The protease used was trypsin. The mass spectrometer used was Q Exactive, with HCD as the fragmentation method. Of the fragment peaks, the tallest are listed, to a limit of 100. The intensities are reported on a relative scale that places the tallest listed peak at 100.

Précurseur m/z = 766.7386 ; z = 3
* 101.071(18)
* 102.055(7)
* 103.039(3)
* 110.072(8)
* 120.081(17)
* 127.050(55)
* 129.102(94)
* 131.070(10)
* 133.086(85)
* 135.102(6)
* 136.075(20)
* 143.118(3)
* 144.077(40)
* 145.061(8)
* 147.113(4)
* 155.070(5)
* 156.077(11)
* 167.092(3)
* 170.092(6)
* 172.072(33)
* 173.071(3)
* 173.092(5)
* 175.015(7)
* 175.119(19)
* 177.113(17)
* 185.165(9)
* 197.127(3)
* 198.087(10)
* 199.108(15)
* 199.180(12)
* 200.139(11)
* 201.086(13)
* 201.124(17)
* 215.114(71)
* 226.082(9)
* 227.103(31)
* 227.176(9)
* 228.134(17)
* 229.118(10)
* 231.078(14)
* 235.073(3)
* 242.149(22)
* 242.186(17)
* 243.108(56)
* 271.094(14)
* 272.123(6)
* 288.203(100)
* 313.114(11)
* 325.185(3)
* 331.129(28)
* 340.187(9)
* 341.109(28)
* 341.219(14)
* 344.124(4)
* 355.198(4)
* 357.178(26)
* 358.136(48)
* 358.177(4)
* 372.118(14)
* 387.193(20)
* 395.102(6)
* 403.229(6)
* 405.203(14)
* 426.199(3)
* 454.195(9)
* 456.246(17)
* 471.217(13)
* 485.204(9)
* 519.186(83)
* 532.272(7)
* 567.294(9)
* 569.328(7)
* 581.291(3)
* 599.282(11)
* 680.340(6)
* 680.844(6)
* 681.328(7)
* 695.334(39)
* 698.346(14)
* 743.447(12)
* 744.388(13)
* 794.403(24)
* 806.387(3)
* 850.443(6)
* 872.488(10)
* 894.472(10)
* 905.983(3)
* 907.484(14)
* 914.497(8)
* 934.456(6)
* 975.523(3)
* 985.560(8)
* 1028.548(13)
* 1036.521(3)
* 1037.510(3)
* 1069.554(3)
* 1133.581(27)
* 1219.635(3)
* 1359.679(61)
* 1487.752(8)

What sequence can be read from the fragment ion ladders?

The precursor at m/z 766.7386 with charge 3+ has a neutral mass of 2297.194 Da.

The y ladder begins at 19.018 (water plus a proton) and is read from the C-terminus:
y1 175.119: +156.101 = R
y2 288.203: +113.084 = L/I
y3 403.229: +115.026 = D
y4 532.272: +129.043 = E
y5 695.334: +163.062 = Y
y6 794.403: +99.069 = V
y7 907.484: +113.081 = L/I
y8 1036.521: +129.037 = E
y9 1133.581: +97.060 = P
y11 1359.679: +226.098 = tentatively E + P, order unknown
What is left from the last y ion to MH+: 938.52 = an unassigned stretch

Take a proton (1.007) as the start and read the b series from the N-terminus:
b1 172.072: +171.065 = N with the terminal +57.02
b2 243.108: +71.036 = A
b3 358.136: +115.028 = D
b4 471.217: +113.081 = L/I
b5 599.282: +128.065 = Q
b6 698.346: +99.064 = V

Across the two ladders, b 698.346 to the complement of y 1359.679: 241.18 = tentatively K + L/I, order unknown

Sequence with mass gaps: [Carbamidomethyl]-NADLQV(241.18 Da)(226.098 Da)PELVYEDLR. I and L are not distinguished.

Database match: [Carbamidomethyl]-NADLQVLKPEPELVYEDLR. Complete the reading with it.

241.18 Da is LK, whose residues add up to 241.179.
226.098 Da is PE, whose residues add up to 226.095.
Calculated mass 2297.190 Da; observed 2297.194 Da.

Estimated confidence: high, 85%
Ion assignments:
| m/z | ion |
|---|---|
| 101.071 | Imm-Q |
| 102.055 | Imm-E |
| 136.075 | Imm-Y |
| 144.077 | a1 |
| 172.072 | b1 |
| 175.119 | y1 |
| 199.108 | int. PE-CO |
| 200.139 | int. QV-CO |
| 201.124 | int. DL-CO |
| 215.114 | a2 |
| 226.082 | b2-NH3 |
| 227.103 | int. PE |
| 228.134 | int. QV |
| 229.118 | int. DL |
| 242.149 | int. LQ |
| 242.186 | int. LK |
| 243.108 | b2 |
| 288.203 | y2 |
| 340.187 | int. PEL |
| 341.109 | b3-NH3 |
| 341.219 | int. LQV |
| 355.198 | int. KPE |
| 357.178 | int. DLQ |
| 358.136 | b3 |
| 403.229 | y3 |
| 454.195 | b4-NH3 |
| 456.246 | int. DLQV |
| 471.217 | b4 |
| 532.272 | y4 |
| 567.294 | y9++ |
| 599.282 | b5 |
| 680.340 | y11++ |
| 680.844 | y11++ M+1 |
| 695.334 | y5 |
| 698.346 | b6 |
| 744.388 | y12++ |
| 794.403 | y6 |
| 905.983 | y15-NH3++ |
| 907.484 | y7 |
| 914.497 | y15++ |
| 1028.548 | y17++ |
| 1036.521 | y8 |
| 1133.581 | y9 |
| 1359.679 | y11 |